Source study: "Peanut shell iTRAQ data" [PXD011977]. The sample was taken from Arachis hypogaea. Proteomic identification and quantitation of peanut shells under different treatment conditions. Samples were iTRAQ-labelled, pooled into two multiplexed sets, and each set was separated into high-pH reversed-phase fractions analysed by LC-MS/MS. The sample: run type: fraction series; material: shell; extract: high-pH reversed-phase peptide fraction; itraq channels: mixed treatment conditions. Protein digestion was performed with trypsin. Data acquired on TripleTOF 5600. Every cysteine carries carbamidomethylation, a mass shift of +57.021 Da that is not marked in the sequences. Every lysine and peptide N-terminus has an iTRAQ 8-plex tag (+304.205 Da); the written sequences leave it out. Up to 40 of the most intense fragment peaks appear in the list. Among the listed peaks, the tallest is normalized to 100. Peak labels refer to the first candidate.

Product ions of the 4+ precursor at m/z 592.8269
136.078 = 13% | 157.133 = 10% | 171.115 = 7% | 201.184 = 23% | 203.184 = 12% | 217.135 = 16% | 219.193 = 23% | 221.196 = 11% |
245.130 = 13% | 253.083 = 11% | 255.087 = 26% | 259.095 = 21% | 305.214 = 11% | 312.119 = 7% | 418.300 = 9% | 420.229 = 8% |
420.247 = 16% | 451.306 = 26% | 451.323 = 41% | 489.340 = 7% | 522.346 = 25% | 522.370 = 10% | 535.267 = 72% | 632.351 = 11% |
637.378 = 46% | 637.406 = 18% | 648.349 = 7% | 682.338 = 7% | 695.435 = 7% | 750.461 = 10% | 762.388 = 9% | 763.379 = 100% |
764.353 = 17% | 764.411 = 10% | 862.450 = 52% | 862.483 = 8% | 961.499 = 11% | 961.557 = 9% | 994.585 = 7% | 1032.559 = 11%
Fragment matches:
451.323	y1+
522.346	y2+
637.378	y3+
750.461	y4+
994.585	y6+
420.247	b1+
535.267	b2+
648.349	b3+
763.379	b4+
862.450	b5+
961.499	b6+
1032.559	b7+
217.135	int. PF-CO
245.130	int. PF
305.214	cleaved tag
Ranking:
- DDIDVVAINDPFIDAK (0.99)
Formula: C92[13C]14H170N24[15N]2O34 | Calculated mass: 2367.2783 Da | Precursor error: +0.1 ppm | Intensity explained: 58% | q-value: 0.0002 | Neutral mass: 2367.278 Da